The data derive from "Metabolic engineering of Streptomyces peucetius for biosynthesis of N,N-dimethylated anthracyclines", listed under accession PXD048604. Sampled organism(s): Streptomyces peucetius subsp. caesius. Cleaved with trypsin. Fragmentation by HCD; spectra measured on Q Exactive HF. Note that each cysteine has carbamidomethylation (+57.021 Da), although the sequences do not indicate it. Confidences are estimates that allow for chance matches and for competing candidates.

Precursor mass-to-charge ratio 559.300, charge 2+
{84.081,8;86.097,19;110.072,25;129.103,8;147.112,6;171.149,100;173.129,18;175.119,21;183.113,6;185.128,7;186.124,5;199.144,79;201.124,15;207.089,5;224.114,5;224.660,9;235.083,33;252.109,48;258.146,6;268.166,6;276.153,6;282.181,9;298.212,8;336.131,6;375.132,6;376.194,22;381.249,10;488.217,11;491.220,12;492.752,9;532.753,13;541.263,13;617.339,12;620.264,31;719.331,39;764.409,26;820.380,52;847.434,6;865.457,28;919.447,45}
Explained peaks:
- 175.119: y1+ +R
- 376.194: y3+ +NS
- 491.220: y4+ +D
- 620.264: y5+ +E
- 719.331: y6+ +V
- 820.380: y7+ +T
- 919.447: y8+ +V
- 199.144: b2+ +VV
- 298.212: b3+ +V
- 381.249: b4-H2O+
- 171.149: a2+
- 173.129: int. VT-CO
- 183.113: int. VT-H2O
- 201.124: int. VT
Possible sequences:
1. VVVTVEDNSR - very likely, 90%
Modified residues: none
Molecular formula: C46H80N14O18
Intensity explained: 58%
Bond coverage: 7 of 9
Protein match: 1-deoxy-D-xylulose-5-phosphate synthase (dxs, A0ABY6ILQ8)
Residues: 551-560
Taxon: Streptomyces peucetius